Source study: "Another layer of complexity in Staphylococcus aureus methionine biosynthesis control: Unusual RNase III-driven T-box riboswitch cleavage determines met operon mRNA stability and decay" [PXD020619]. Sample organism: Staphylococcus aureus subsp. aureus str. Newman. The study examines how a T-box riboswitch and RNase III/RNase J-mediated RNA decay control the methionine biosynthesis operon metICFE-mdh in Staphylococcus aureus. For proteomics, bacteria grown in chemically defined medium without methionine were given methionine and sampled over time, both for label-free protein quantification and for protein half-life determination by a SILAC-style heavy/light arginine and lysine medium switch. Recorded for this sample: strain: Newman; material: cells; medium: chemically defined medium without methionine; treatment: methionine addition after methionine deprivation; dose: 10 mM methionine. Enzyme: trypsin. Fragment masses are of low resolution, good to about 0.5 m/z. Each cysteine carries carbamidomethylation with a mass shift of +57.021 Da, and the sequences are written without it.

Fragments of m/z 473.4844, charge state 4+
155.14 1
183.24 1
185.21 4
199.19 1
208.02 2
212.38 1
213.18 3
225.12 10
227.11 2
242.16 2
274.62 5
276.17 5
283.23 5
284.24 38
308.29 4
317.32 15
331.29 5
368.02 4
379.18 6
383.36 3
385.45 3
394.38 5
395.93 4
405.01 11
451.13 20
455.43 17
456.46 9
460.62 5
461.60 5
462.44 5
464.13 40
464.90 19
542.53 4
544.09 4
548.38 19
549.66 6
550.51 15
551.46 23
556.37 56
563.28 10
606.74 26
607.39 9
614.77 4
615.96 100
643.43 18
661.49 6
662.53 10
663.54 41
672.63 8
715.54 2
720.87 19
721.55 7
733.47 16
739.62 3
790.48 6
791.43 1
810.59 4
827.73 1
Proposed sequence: SHPEPIEDNDK(+8.01)HDTIK(+8.01)
Confidence in the match: high
Modifications: a heavy SILAC label on K11 and a heavy SILAC label on K16
Calculated mass: 1889.9090 Da
Precursor mass error: -0.3 ppm
Bond coverage: 6 of 15
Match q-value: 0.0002
Taxon: Staphylococcus aureus
Residues whose order the peaks leave open: S1-H2, P3-E4, D8-D13, T14-K16
Interpreted peaks: 185.21 -> y(3)^2 | 225.12 -> b(2) | 274.62 -> b(5)^2 | 331.29 -> b(6)^2 | 395.93 -> b(7)^2 | 451.13 -> b(4) | 548.38 -> b(5) | 551.46 -> y(9)^2 | 556.37 -> y(14)^3 | 615.96 -> y(10)^2 | 643.43 -> b(6)-H2O | 661.49 -> b(6) | 663.54 -> y(11)-H2O^2 | 672.63 -> y(11)^2 | 720.87 -> y(12)^2 | 790.48 -> b(7) | 791.43 -> b(7)+i